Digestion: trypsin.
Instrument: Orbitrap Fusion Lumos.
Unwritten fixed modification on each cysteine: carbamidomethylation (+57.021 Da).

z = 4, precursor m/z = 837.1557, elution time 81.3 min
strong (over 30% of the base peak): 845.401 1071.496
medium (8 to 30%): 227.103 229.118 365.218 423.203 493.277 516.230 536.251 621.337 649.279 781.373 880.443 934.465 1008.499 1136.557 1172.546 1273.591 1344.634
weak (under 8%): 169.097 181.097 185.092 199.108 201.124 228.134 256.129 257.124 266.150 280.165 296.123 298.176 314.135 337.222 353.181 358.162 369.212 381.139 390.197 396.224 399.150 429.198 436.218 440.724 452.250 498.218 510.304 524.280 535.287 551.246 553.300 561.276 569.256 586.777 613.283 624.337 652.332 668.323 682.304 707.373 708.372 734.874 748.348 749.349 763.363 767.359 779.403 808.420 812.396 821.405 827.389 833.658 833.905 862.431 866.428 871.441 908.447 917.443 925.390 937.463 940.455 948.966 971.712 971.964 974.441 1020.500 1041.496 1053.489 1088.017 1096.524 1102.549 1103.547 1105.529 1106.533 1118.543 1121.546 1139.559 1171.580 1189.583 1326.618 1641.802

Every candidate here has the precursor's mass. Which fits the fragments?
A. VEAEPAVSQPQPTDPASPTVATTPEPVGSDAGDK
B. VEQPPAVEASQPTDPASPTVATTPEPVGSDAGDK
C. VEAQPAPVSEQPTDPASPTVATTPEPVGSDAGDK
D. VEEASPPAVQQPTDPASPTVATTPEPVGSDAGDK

D (VEEASPPAVQQPTDPASPTVATTPEPVGSDAGDK). b and y ion matches: 20 for A, 19 for B, 19 for C and 25 for D.

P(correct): 0.99
Peak identities:
- 169.097: internal PA
- 181.097: internal PT-H2O
- 185.092: internal SP
- 199.108: internal PT
- 201.124: a2
- 227.103: internal PE
- 228.134: internal VQ
- 229.118: b2
- 256.129: internal ASP
- 257.124: internal QQ
- 266.150: internal PPA
- 280.165: internal PTV-H2O
- 296.123: internal PTD-H2O
- 298.176: internal PTV
- 314.135: internal PTD
- 353.181: internal ASPP
- 358.162: b3
- 365.218: internal PPAV
- 369.212: internal PTVA
- 390.197: y4
- 396.224: internal PAVQ
- 423.203: y9²⁺
- 429.198: b4
- 493.277: internal PPAVQ
- 498.218: b5-H2O
- 516.230: b5
- 524.280: internal PAVQQ
- 536.251: y11²⁺
- 553.300: internal PASPTV
- 569.256: internal PTDPAS
- 586.777: y12²⁺
- 613.283: b6
- 621.337: internal PPAVQQ
- 649.279: y7
- 748.348: y8
- 763.363: b8-H2O
- 781.373: b8
- 812.396: y17-H2O²⁺
- 821.405: y17²⁺
- 827.389: y9-H2O
- 845.401: y9
- 862.431: b9-H2O
- 880.443: b9
- 940.455: y20-NH3²⁺
- 948.966: y20²⁺
- 974.441: y10
- 1008.499: b10
- 1053.489: y11-H2O
- 1071.496: y11
- 1096.524: y23-H2O²⁺
- 1105.529: y23²⁺
- 1118.543: b11-H2O
- 1136.557: b11
- 1172.546: y12
- 1273.591: y13
- 1326.618: y14-H2O
- 1344.634: y14
- 1641.802: y17